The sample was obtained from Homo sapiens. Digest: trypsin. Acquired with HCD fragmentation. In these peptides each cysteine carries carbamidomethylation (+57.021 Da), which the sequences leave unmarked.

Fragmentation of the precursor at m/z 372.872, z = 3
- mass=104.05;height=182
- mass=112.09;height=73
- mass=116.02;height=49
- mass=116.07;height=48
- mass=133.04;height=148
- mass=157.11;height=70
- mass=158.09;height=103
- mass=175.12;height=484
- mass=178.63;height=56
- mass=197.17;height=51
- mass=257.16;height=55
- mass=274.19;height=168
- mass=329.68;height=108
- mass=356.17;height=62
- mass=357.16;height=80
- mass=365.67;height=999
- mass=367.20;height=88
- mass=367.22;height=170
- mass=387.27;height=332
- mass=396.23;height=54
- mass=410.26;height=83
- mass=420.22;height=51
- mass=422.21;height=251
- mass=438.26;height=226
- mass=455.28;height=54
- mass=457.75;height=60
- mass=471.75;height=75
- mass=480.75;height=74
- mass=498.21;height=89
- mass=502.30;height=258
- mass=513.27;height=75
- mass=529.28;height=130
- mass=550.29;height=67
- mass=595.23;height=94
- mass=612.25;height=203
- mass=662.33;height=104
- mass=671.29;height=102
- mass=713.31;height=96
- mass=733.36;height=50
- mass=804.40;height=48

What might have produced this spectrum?
RRAACDLVR
Match confidence: 99%
Also possible: n/a

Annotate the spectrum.
112.09 = immonium R-NH3, 133.04 = immonium C(cam), 157.11 = b2++, 158.09 = y1-NH3, 175.12 = y1, 257.16 = y2-NH3, 274.19 = y2, 357.16 = b6-NH3++, 365.67 = b6++, 367.20 = precursor-NH3+++, 367.22 = b3-NH3, 387.27 = y3, 422.21 = b7++, 438.26 = b4-NH3, 455.28 = b4, 471.75 = b8++, 480.75 = y8++, 502.30 = y4, 662.33 = y5, 713.31 = b6-NH3, 733.36 = y6, 804.40 = y7

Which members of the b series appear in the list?
b2, b4, b6, b7 and b8.